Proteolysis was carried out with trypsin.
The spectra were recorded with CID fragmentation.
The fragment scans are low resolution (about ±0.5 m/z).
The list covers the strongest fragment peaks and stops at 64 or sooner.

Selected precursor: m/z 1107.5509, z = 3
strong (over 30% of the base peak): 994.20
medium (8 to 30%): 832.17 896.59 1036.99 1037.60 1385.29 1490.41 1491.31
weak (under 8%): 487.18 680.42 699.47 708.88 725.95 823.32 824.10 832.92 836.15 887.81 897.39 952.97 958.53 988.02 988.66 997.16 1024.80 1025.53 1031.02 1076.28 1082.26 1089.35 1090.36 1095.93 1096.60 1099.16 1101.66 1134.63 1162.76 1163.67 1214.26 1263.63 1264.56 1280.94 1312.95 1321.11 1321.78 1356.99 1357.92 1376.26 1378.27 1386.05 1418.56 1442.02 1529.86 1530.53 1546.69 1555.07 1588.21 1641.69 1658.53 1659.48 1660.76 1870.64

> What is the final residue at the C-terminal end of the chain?
Lysine (K)

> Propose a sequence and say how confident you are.
VLEPLGADTTGSQFLEPDGSFPNHIPNPENK - 0.90

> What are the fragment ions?
725.95	y13 2+
832.17	y15 2+
952.97	y17 2+
1090.36	y19 2+
1162.76	y21 2+
1263.63	y23 2+
1321.11	y24 2+
1356.99	y25 2+
1385.29	y26 2+
1490.41	y28 2+
994.20	y28 3+
1555.07	y29 2+
1036.99	y29 3+
896.59	y16 2+ or b9

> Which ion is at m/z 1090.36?
m/z 1090.36 is y19 2+: the last 19 residues (QFLEPDGSFPNHIPNPENK), charge 2+.

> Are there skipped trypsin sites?
No.

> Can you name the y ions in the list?
y13, y15, y17, y19, y21, y23, y24, y25, y26, y28 and y29.

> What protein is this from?
Phosphomannomutase (SAMN02745229_02790, A0A1M5ZWF3, Butyrivibrio fibrisolvens), residues 211 to 241.